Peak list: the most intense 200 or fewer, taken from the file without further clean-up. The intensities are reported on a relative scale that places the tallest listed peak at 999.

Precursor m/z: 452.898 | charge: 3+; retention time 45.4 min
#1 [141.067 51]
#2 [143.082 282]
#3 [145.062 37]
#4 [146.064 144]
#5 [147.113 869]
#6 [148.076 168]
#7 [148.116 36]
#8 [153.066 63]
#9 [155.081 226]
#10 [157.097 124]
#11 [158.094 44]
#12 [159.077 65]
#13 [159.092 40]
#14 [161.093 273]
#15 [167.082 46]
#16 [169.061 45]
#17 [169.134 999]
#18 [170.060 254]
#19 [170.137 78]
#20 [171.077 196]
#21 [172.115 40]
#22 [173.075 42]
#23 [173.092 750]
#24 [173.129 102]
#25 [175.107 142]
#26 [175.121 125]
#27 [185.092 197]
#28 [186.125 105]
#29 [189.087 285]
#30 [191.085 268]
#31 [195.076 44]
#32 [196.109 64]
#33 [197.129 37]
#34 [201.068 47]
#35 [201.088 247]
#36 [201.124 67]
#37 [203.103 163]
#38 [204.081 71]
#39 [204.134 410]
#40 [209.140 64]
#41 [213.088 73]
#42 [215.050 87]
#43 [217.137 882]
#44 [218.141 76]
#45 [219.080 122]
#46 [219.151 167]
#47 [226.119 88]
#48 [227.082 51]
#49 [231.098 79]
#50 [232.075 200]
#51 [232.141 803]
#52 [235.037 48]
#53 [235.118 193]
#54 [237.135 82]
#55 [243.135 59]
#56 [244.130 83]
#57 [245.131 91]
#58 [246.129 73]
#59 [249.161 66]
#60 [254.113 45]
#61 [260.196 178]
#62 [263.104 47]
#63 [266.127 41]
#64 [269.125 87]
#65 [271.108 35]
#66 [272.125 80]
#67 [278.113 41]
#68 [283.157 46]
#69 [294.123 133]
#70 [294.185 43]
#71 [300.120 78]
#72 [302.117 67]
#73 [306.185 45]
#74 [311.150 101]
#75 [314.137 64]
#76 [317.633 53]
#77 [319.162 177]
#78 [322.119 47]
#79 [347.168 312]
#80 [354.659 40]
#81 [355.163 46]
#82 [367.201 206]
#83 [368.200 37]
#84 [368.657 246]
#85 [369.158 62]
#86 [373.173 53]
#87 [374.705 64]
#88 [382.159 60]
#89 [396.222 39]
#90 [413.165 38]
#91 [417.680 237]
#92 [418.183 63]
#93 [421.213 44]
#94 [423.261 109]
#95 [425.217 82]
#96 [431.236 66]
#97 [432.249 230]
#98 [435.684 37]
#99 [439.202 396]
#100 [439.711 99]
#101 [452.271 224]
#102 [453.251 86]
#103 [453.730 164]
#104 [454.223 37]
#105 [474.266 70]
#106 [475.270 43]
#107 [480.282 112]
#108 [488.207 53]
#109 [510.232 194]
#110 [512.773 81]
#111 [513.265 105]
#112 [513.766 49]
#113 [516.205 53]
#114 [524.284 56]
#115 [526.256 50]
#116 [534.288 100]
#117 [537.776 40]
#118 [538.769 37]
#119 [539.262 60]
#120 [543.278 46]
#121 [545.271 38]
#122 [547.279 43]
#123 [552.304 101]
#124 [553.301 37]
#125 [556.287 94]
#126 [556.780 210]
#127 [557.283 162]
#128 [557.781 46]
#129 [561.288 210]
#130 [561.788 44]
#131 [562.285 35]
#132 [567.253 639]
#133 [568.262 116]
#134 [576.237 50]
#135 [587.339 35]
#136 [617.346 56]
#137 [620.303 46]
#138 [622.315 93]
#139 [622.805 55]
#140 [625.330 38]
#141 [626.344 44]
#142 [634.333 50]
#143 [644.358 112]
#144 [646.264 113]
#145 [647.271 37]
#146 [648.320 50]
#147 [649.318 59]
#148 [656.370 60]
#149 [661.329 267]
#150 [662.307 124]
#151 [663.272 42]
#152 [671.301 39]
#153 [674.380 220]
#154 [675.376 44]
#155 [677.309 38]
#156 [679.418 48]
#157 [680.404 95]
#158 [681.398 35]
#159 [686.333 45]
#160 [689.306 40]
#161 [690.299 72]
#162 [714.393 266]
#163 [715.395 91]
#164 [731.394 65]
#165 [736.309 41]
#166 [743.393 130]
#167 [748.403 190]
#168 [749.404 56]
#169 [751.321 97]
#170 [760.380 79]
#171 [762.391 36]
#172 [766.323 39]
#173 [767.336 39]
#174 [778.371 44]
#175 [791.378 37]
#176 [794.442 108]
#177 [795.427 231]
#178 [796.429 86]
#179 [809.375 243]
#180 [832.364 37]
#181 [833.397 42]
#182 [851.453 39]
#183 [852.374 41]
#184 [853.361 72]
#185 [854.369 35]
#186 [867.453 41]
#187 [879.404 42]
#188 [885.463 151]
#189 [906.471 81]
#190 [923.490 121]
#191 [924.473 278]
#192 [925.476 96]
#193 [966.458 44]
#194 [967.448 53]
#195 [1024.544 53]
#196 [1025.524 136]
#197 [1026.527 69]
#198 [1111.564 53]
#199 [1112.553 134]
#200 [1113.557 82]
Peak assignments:
mz,ion
147.11,y1
260.20,y2
423.26,y3
552.30,y4
680.40,y5
795.43,y6
924.47,y7
1025.52,y8
513.27,y8++
1112.55,y9
556.78,y9++
245.13,b2
906.47,y7-H2O
217.14,a2
148.12,y1 M+1
218.14,a2 M+1
513.77,y8++ M+1
557.28,y9++ M+1
557.78,y9++ M+2
796.43,y6 M+1
925.48,y7 M+1
1026.53,y8 M+1
1113.56,y9 M+1
Hits: {"IMSTEDKQ(deam)YLK": "99%"}
Molecular formula: C59H97N13O21S
Monoisotopic mass: 1355.6643 Da
Explained intensity: 18%
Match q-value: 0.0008
Observed mass: 1355.672 Da

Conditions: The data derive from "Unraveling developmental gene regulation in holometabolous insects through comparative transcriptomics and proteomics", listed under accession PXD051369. Sample source (organism): Bombyx mori. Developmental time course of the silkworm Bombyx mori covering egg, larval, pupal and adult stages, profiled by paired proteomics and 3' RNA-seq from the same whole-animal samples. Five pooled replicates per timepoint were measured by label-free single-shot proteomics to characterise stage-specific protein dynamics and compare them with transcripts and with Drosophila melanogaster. The sample: material: whole animal; time: egg, freshly laid (white); stage: egg. enzyme=trypsin. Tandem mass spectra were obtained on Orbitrap Exploris 480 by means of HCD fragmentation.